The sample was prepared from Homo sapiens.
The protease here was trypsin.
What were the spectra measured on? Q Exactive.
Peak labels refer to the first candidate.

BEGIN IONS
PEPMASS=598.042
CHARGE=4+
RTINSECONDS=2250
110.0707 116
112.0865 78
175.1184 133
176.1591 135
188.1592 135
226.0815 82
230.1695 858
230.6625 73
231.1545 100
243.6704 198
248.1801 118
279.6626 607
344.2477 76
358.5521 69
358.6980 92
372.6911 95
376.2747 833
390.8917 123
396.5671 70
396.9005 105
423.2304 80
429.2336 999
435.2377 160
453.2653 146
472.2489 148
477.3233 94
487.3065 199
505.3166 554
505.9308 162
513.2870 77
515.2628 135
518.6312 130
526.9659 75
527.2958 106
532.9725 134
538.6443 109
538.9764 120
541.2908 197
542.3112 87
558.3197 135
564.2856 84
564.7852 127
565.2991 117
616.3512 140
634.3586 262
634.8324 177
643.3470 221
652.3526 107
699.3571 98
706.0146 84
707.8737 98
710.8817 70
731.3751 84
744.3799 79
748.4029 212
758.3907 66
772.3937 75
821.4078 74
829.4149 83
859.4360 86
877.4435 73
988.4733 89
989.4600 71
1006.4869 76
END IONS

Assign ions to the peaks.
[(112.0865, "imm. R-NH3"), (230.1695, "whole tag"), (279.6626, "b3 2+"), (372.6911, "b5 2+"), (376.2747, "y1"), (487.3065, "y2-H2O"), (505.3166, "y2"), (541.2908, "b3-NH3"), (558.3197, "b3"), (616.3512, "y3-H2O"), (634.3586, "y3"), (643.3470, "b8-H3PO4 2+"), (707.8737, "b9-H3PO4 2+"), (731.3751, "y4-NH3"), (744.3799, "b5"), (748.4029, "y4"), (772.3937, "b10-H3PO4 2+"), (829.4149, "b11-H3PO4 2+"), (859.4360, "y5-H2O"), (877.4435, "y5"), (988.4733, "y6-H2O"), (989.4600, "y6-NH3"), (1006.4869, "y6")]

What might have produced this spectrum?
[+229.1629]-RGDGEK[+229.1629]S[+79.9663]DEENEEK[+229.1629] (very high)

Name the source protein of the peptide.
DNA-directed RNA polymerase III subunit RPC7 (POLR3G, O15318), residues 151 to 164.

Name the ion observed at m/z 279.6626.
The signal at m/z 279.6626 is annotated b3 2+: the first 3 residues (RGD), charge 2+.

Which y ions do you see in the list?
y1, y2, y3, y4, y5 and y6.

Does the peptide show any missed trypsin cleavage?
2 left uncut: after R1 and K6.